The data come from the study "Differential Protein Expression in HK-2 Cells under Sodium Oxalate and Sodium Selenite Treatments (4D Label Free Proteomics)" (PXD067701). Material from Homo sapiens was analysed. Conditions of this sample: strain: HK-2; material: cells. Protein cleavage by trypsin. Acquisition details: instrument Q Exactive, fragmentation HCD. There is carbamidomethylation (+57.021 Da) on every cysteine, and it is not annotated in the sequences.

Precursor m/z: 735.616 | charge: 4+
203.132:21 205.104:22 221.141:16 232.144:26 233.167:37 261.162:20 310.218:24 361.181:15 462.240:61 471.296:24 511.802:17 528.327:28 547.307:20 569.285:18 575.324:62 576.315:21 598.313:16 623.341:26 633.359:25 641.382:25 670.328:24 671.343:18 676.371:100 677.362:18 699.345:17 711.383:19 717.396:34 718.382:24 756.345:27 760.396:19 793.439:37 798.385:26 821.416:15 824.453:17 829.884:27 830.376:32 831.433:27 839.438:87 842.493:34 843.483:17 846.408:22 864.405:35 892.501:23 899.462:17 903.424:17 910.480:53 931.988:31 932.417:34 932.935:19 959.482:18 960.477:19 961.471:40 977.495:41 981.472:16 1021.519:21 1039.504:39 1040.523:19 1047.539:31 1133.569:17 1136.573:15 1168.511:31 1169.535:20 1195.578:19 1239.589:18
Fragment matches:
mz,ion
232.144,y2
310.218,b3
462.240,y4
528.327,b5
575.324,y5
676.371,y6
821.416,y7-H2O
839.438,y7
842.493,b8
910.480,y8
1021.519,y9-H2O
1039.504,y9
1239.589,y11
Peptide: PVIFALSNPTAQAECTAEEAYTLTEGR 90%
Share of listed intensity explained: 32%
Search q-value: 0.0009
Protein: NAD-dependent malic enzyme, mitochondrial (ME2, P23368)
Position in protein: 414-440
Observed mass: 2938.435 Da
Order taken from the database: P1-I3, F4-A5, L6-N8, P9-T16, A17-E18, T24-E25, G26-R27